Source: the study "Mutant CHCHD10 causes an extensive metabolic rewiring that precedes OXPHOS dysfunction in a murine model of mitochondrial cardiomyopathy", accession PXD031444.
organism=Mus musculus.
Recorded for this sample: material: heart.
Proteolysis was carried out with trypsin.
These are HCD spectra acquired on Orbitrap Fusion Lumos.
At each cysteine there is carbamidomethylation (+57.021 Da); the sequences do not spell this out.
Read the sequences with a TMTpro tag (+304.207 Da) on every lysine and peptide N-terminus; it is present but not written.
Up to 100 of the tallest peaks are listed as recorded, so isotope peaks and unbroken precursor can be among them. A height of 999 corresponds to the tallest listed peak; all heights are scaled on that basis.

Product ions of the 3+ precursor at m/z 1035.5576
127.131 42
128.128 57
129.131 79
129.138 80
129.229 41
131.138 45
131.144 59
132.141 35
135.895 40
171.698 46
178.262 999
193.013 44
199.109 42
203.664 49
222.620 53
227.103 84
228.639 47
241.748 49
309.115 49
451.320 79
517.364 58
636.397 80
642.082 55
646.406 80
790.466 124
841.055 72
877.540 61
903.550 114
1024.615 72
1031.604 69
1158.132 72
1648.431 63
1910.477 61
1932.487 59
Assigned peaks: 451.320 (y1 +K) | 636.397 (y3 +NA) | 877.540 (y5 +LQ) | 1024.615 (y6 +F) | 517.364 (b2 +LV) | 646.406 (b3 +E) | 790.466 (b5 +SG) | 903.550 (b6 +I) | 1031.604 (b7 +Q) | 127.131 (tag reporter) | 128.128 (tag reporter) | 129.131 (tag reporter) | 129.138 (tag reporter) | 131.138 (tag reporter) | 131.144 (tag reporter) | 132.141 (tag reporter)
ID: LVESGIQFMDEPEMAVFLQNAK
Reliability: strong, 90%
Elemental formula: C127[13C]14H224N28[15N]4O41S2; Calculated mass: 3103.6219 Da; Mass error: +9.3 ppm; Backbone bonds with an ion: 9 of 21; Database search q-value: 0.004; Protein: Tripartite motif-containing 55 (Trim55, G3X8Y1); Position in protein: 261-282; Species: Mus musculus; Neutral mass: 3103.651 Da; Stretches of unproven order: L1-V2, S4-G5, F8-V16, L18-Q19, N20-A21